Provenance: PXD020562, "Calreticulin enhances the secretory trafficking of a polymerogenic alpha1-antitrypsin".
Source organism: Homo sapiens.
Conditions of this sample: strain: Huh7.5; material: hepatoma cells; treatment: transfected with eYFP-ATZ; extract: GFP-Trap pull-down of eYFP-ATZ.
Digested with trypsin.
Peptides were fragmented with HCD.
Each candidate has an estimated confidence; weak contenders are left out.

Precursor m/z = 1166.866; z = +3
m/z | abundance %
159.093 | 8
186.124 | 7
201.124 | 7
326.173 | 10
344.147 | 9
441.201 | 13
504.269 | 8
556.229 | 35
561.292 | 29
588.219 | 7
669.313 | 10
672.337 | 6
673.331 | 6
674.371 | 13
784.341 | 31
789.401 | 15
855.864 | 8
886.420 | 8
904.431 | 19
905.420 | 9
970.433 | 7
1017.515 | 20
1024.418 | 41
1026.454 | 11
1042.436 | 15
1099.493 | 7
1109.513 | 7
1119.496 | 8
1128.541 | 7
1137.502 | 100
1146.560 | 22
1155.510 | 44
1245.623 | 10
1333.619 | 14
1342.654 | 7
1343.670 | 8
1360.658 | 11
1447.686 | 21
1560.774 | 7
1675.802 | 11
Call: EPWDGRDGELPVEDDIDLSDVELDDLGKDEL 99%
Modifications: none | Elemental formula: C149H228N36O61 | Calculated mass: 3497.5846 Da | Taxon: Homo sapiens
Peak labels: Imm-W (159.09); GK internal (186.12); LS internal (201.12); PVE internal (326.17); VED internal (344.15); PVED internal (441.20); y_4 (504.27); PVEDD internal (556.23); y_5 (561.29); PVEDDI internal (669.31); y_6 (674.37); y_7 (789.40); b_15^2 (855.86); y_8-H2O (886.42); y_8 (904.43); y_9 (1017.52); b_9-H2O (1024.42); b_18^2 (1026.45); b_9 (1042.44); y_10-H2O (1128.54); b_10-H2O (1137.50); y_10 (1146.56); b_10 (1155.51); y_11 (1245.62); b_12-H2O (1333.62); y_12-H2O (1342.65); y_12 (1360.66); y_13 (1447.69); y_14 (1560.77); y_15 (1675.80)